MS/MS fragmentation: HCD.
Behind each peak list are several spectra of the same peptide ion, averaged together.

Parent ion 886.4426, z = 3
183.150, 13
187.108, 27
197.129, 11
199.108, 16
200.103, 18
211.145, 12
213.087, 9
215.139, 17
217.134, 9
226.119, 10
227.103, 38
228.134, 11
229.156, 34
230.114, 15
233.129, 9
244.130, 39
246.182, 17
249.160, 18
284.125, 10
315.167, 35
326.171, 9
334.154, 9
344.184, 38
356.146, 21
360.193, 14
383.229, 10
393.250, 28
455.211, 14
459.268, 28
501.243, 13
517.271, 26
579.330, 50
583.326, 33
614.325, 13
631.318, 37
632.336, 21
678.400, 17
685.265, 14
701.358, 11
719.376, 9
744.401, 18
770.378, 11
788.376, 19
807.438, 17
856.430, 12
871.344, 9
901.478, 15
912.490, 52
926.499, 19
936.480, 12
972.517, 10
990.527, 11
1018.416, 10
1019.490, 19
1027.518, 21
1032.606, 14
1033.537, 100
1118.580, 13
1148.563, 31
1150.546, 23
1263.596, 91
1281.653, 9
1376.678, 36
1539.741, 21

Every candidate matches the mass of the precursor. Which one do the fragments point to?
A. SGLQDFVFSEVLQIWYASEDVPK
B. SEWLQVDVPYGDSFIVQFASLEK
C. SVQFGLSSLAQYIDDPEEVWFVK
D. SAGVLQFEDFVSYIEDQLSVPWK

C fits best.

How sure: 99%
Marked peaks:
- 187.108: b2
- 197.129: y3(2+)
- 199.108: PE-CO internal
- 200.103: AQ internal
- 213.087: DP internal
- 227.103: PE internal
- 228.134: VQ internal
- 229.156: y2-NH3
- 246.182: y2
- 315.167: b3
- 334.154: WF internal
- 356.146: PEE internal
- 393.250: y3
- 455.211: PEEV internal
- 501.243: b5-H2O
- 517.271: y8(2+)
- 579.330: y4
- 614.325: b6-H2O
- 632.336: b6
- 678.400: y5
- 701.358: b7-H2O
- 719.376: b7
- 770.378: y12(2+)
- 807.438: y6
- 901.478: b9-H2O
- 936.480: y7
- 972.517: b10-H2O
- 990.527: b10
- 1033.537: y8
- 1118.580: b11
- 1148.563: y9
- 1263.596: y10
- 1281.653: b12
- 1376.678: y11
- 1539.741: y12